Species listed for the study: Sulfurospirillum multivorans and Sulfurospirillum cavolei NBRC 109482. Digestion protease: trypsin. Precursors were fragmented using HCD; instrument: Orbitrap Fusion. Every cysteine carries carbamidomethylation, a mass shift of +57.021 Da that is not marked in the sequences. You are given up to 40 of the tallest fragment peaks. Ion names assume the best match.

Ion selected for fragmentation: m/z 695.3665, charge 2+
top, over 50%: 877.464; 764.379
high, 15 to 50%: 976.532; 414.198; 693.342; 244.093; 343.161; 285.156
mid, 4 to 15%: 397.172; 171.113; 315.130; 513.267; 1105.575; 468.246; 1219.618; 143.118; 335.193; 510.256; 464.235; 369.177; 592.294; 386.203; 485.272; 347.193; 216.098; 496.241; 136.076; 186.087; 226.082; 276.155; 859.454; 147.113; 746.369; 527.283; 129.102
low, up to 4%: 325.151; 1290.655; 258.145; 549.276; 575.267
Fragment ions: 147.113 (y1+), 335.193 (y3+), 464.235 (y4+), 592.294 (y5+), 693.342 (y6+), 764.379 (y7+), 877.464 (y8+), 976.532 (y9+), 1105.575 (y10+), 1219.618 (y11+), 1290.655 (y12+), 171.113 (b2+), 285.156 (b3+), 414.198 (b4+), 513.267 (b5+), 129.102 (y1-H2O+), 575.267 (y5-NH3+), 746.369 (y7-H2O+), 859.454 (y8-H2O+), 397.172 (b4-NH3+), 496.241 (b5-NH3+), 143.118 (a2+), 386.203 (a4+), 485.272 (a5+), 186.087 (int. AN), 216.098 (int. NE-CO), 226.082 (int. NE-H2O), 244.093 (int. NE), 315.130 (int. ANE), 325.151 (int. NEV-H2O), 343.161 (int. NEV)
ID: VANEVIATQESTK
Match confidence: 99%
Other candidates: -
Intensity explained: 90% | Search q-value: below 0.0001 | Protein match: L-aspartate oxidase (nadB, A0AA86AM68) | Protein positions: 382-394 | Taxon: Sulfurospirillum multivorans | Neutral mass: 1388.718 Da | Residues the ladder does not order: S11-T12